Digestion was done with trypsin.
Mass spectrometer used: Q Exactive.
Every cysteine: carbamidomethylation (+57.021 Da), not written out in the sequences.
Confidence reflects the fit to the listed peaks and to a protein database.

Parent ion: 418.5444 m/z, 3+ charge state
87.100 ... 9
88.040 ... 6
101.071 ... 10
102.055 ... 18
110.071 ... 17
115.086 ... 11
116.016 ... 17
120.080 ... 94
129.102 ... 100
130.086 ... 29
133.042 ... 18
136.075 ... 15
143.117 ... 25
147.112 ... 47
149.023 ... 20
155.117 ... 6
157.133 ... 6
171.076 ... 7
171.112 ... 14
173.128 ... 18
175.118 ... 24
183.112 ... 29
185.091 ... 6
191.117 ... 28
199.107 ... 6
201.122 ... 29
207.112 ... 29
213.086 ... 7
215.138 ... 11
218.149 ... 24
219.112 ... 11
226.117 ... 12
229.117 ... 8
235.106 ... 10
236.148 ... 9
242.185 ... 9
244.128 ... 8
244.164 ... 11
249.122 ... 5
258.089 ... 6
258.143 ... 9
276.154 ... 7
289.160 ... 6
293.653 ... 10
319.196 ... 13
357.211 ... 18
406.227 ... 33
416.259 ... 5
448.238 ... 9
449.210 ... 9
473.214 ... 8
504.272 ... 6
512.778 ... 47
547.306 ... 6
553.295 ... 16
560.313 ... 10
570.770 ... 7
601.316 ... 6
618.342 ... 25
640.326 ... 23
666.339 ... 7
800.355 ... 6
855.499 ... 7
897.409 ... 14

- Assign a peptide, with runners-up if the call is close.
  LKDPCSFSTAK - 99%

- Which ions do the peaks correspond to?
  m/z 88.040: immonium D
m/z 120.080: immonium F
m/z 129.102: y1-H2O+
m/z 130.086: y1-NH3+
m/z 133.042: immonium C(cam)
m/z 147.112: y1+
m/z 201.122: y2-NH3+
m/z 218.149: y2+
m/z 242.185: b2+
m/z 319.196: y3+
m/z 357.211: b3+
m/z 406.227: y4+
m/z 449.210: y8++
m/z 553.295: y5+
m/z 570.770: y10++
m/z 640.326: y6+
m/z 800.355: y7+
m/z 897.409: y8+

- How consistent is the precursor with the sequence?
  That is an error of -0.6 ppm, since the calculated m/z is 418.5447.